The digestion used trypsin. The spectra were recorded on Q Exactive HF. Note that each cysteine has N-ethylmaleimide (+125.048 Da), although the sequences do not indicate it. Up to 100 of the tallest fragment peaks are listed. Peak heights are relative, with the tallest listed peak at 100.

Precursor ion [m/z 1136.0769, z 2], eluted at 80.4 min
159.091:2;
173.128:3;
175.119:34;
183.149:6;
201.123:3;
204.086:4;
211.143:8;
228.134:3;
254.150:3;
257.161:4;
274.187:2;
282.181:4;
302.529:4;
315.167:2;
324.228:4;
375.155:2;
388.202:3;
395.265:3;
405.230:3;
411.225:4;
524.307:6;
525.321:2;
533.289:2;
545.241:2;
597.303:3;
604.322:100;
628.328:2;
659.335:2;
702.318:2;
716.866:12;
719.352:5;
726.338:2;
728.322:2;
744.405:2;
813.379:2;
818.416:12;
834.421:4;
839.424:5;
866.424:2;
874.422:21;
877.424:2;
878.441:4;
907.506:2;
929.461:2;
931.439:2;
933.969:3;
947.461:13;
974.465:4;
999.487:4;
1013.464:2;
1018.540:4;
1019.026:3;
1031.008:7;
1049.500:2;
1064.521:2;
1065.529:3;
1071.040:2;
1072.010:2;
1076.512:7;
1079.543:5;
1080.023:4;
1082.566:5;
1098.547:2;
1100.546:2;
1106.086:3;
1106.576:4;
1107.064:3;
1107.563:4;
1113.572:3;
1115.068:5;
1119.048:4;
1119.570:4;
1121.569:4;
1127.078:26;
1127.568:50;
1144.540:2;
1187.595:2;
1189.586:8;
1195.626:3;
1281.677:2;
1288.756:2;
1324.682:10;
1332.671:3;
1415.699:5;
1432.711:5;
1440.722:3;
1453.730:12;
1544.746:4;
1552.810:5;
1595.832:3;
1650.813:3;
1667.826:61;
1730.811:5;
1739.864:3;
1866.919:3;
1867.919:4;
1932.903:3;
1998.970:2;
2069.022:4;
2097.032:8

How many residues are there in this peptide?
19 amino acid residues.

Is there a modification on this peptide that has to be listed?
No modification to report.

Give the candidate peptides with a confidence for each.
{"IPLAEWESRIEEVDAQMVR": "confident"}

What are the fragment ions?
imm. W	159.091
y1	175.119
a2	183.149
b2	211.143
y2-NH3	257.161
y2	274.187
PLA internal	282.181
b3	324.228
y3-NH3	388.202
b4	395.265
y3	405.230
PLAE internal	411.225
b5	524.307
y4	533.289
PLAEW internal	597.303
y5	604.322
y6-NH3	702.318
y12++	716.866
y6	719.352
y7	818.416
b14++	834.421
b7	839.424
y14++	874.422
y8-H2O	929.461
b16++	933.969
y8	947.461
y16++	974.465
b17++	999.487
y17++	1031.008
b9-NH3	1065.529
y9	1076.512
y18++	1079.543
b9	1082.566
precursor-H2O++	1127.078
precursor-NH3++	1127.568
y10	1189.586
b11	1324.682
y12-NH3	1415.699
y12	1432.711
b12	1453.730
y13-NH3	1544.746
b13	1552.810
b14-NH3	1650.813
b14	1667.826
y14-NH3	1730.811
b16	1866.919
b16 isotope	1867.919
b18	2097.032

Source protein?
Cytochrome b-c1 complex subunit 1, mitochondrial (Uqcrc1, Q68FY0), residues 424 to 442.

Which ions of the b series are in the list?
b2, b3, b4, b5, b7, b9, b11, b12, b13, b14, b16, b17 and b18.

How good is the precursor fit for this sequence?
theoretical_mz=1136.0755; error=+1.2 ppm.